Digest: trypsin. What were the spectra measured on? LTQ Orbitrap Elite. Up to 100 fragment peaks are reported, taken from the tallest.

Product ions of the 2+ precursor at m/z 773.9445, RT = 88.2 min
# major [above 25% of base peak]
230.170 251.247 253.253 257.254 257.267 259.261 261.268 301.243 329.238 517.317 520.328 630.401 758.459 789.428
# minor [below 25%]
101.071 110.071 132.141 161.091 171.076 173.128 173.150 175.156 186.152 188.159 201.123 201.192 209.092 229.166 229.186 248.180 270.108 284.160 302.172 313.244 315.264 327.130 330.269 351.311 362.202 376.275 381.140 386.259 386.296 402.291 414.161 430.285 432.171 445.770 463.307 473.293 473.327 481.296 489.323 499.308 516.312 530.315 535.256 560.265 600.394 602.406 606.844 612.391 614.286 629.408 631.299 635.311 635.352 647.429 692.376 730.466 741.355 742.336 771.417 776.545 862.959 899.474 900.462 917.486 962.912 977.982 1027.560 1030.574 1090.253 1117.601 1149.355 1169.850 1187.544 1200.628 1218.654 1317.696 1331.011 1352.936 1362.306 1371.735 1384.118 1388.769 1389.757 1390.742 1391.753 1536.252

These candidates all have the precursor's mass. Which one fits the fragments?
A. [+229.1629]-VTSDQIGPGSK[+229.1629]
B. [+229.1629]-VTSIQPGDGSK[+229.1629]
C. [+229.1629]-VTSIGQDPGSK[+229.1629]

Option B. Ion matches (b and y): 10 for A, 16 for B and 12 for C.

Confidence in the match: almost certain, 99%
Marked peaks: imm. Q = 101.071; tag ion = 230.170; PGD internal = 270.108; TSI-H2O internal = 284.160; a1 = 301.243; TSI internal = 302.172; PGDG internal = 327.130; b1 = 329.238; y1 = 376.275; a2 = 402.291; PGDGS internal = 414.161; b2 = 430.285; y2 = 463.307; a3 = 489.323; b3-H2O = 499.308; b3 = 517.317; y3 = 520.328; a4 = 602.406; b4-H2O = 612.391; b4 = 630.401; y4 = 635.352; y5 = 692.376; a5 = 730.466; b5 = 758.459; y6-H2O = 771.417; y6 = 789.428; y7-H2O = 899.474; y7-NH3 = 900.462; y7 = 917.486; b8 = 1027.560; y8 = 1030.574; y9 = 1117.601; y10 = 1218.654